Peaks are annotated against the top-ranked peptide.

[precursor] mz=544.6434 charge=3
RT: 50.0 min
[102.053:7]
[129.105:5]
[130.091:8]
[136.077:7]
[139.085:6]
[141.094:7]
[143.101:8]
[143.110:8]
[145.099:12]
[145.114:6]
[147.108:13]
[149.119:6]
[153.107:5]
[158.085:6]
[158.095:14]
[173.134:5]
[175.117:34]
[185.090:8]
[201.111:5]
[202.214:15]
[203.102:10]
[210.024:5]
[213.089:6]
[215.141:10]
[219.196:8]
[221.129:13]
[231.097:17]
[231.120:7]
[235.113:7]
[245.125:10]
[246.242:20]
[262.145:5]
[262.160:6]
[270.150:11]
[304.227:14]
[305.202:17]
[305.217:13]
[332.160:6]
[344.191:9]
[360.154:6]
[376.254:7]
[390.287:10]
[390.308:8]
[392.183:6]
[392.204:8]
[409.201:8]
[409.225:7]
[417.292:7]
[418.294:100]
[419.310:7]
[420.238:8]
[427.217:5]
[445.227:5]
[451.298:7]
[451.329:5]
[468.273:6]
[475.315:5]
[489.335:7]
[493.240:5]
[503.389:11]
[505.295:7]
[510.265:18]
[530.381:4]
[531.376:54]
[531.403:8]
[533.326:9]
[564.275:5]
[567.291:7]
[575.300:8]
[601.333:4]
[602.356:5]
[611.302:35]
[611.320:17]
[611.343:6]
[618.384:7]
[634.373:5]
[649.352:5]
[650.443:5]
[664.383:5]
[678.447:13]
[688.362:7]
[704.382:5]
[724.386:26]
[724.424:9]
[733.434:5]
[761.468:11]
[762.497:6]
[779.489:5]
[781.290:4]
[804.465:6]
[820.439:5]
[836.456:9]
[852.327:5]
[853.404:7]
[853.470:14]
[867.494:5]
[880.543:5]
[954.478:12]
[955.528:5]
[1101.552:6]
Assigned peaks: 175.117 y1; 262.145 y2; 409.225 y3; 510.265 y4; 611.320 y5; 724.386 y6; 427.217 y7 2+; 954.478 y8; 1101.552 y9; 418.294 b1; 531.376 b2; 678.447 b3; 779.489 b4; 158.095 y1-NH3; 245.125 y2-NH3; 392.183 y3-NH3; 493.240 y4-NH3; 761.468 b4-H2O; 390.308 a1; 503.389 a2; 650.443 a3; 445.227 int. TEIT; 102.053 imm(E)
Leading candidate: (+304.21)-IIFTEITTFSR
Confidence in the match: firm
Mods: an iTRAQ 8-plex tag on the N-terminus
Calculated monoisotopic mass: 1630.9237 Da
Error: -9.4 ppm
Share of listed intensity explained: 38%
Bond coverage: 10 of 10
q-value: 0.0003
Source protein: Ring finger protein 213 (RNF213, A0ABI7Z923)
Order not fixed by the main ion series: none

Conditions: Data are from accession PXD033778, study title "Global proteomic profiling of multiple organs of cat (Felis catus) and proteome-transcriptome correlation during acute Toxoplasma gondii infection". Material from Felis catus was analysed. Sample details: time: 7 days post-infection. The sample was digested using trypsin. Mass spectrometer used: TripleTOF 5600.